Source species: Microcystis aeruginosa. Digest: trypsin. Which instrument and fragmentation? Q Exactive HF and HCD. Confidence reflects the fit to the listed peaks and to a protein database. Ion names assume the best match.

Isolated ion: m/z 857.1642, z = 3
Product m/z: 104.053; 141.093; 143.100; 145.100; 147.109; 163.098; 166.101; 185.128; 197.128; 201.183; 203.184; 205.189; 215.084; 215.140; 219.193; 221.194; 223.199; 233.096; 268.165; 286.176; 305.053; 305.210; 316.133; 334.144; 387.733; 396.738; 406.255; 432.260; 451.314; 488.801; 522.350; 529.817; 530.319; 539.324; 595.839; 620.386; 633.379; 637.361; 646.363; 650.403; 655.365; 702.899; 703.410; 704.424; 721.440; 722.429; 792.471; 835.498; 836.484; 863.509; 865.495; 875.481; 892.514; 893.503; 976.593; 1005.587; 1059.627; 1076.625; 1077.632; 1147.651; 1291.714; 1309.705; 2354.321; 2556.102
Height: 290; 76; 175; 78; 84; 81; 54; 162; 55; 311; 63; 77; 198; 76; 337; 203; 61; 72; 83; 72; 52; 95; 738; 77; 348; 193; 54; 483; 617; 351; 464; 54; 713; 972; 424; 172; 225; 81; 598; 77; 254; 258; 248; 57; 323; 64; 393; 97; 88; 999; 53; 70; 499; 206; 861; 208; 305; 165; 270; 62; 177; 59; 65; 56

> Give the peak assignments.
451.314: y1
522.350: y2
650.403: y3
835.498: y5
892.514: y6
1005.587: y7
1076.625: y8
1147.651: y9
406.255: b1
620.386: b3
721.440: b4
792.471: b5
863.509: b6
976.593: b7
1077.632: b8
1309.705: b10
633.379: y3-17
704.424: y4-17
875.481: y6-17
703.410: b4-18
1059.627: b8-18
1291.714: b10-18
185.128: AI internal
104.053: Imm-M
305.210: intact tag

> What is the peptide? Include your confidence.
{"[iTRAQ8plex]-TTLTAAITMTLAALGNAQAK[iTRAQ8plex]": 0.99}

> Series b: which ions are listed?
b1, b3, b4, b5, b6, b7, b8 and b10.

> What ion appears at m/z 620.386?
m/z 620.386 corresponds to b3, i.e. the first 3 residues (TTL), charge 1+.